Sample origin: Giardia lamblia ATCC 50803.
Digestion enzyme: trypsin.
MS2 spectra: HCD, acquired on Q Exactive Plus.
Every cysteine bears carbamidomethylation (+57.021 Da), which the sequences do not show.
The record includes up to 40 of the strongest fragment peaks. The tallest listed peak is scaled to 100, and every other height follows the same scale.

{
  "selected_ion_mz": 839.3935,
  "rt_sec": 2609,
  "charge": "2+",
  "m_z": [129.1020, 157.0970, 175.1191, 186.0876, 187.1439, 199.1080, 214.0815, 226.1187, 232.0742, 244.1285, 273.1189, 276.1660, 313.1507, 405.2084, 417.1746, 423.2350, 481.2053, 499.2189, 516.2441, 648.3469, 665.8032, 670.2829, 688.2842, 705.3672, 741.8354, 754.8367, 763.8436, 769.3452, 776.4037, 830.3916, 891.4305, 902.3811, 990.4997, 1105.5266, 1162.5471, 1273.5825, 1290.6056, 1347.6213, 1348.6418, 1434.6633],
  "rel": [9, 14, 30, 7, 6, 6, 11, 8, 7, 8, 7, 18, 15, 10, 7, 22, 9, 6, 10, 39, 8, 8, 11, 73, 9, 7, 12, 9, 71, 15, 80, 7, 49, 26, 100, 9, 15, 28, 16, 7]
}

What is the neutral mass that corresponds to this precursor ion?
First m/z − 1.00728, then × 2: 1676.772 Da.

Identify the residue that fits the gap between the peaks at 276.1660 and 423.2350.
Observed 147.0690, residue mass 147.0684, matched to phenylalanine (F).

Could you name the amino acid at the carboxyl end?
Arginine (R)

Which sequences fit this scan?
VGSSGQGDVDAGPQFTR
Estimated probability: 99%

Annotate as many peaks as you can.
[(129.1020, "a(2)"), (157.0970, "b(2)"), (175.1191, "y(1)"), (186.0876, "GQ internal"), (226.1187, "b(3)-H2O"), (244.1285, "b(3)"), (273.1189, "SGQ internal"), (276.1660, "y(2)"), (313.1507, "b(4)-H2O"), (423.2350, "y(3)"), (499.2189, "b(6)-NH3"), (516.2441, "b(6)"), (648.3469, "y(5)"), (665.8032, "y(13)-NH3^2"), (670.2829, "b(8)-H2O"), (688.2842, "b(8)"), (705.3672, "y(6)"), (769.3452, "b(9)-H2O"), (776.4037, "y(7)"), (830.3916, "precursor-H2O^2"), (891.4305, "y(8)"), (902.3811, "b(10)"), (990.4997, "y(9)"), (1105.5266, "y(10)"), (1162.5471, "y(11)"), (1273.5825, "y(12)-NH3"), (1290.6056, "y(12)"), (1347.6213, "y(13)"), (1434.6633, "y(14)")]

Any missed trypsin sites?
Zero.